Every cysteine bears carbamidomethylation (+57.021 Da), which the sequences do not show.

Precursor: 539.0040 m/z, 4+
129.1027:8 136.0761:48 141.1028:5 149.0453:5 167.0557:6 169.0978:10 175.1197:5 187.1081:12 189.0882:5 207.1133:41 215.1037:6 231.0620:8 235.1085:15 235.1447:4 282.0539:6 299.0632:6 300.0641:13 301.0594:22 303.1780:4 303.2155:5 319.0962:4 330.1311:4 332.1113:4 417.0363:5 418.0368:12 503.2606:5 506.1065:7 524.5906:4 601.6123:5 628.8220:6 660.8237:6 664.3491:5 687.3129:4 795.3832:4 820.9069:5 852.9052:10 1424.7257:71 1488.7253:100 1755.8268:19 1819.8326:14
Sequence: AYVDDTPAEQM(ox)KAEREQR
Estimated confidence: 90%
Modified residues: oxidation on M11 | Molecular formula: C88H141N27O34S | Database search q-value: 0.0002 | Order taken from the database: A1-Y2, P7-A8, E9-E16
Fragment annotation:
- 136.0761: immonium Y
- 141.1028: internal PA-CO
- 169.0978: internal PA
- 175.1197: y1+
- 187.1081: internal VD-CO
- 207.1133: a2+
- 215.1037: internal VD
- 231.0620: internal DD
- 235.1085: b2+
- 303.1780: y2+
- 330.1311: internal VDD
- 332.1113: internal DDT
- 628.8220: y10-CH4SO++
- 660.8237: y10++
- 795.3832: y13++
- 820.9069: y14-CH4SO++
- 852.9052: y14++
- 1424.7257: y12-CH4SO+
- 1488.7253: y12+
- 1755.8268: y15-CH4SO+
- 1819.8326: y15+

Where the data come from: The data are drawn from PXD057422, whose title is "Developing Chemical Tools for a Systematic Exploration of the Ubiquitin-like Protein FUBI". Sample: Homo sapiens. Recorded for this sample: strain: HEK293T; material: cell lysate pulldown; extract: neutravidin affinity pulldown. Digestion: trypsin. The peptides were measured on Orbitrap Exploris 480. Peaks come from MaxQuant's processed lists, in which most multiply charged fragments are given as 1+.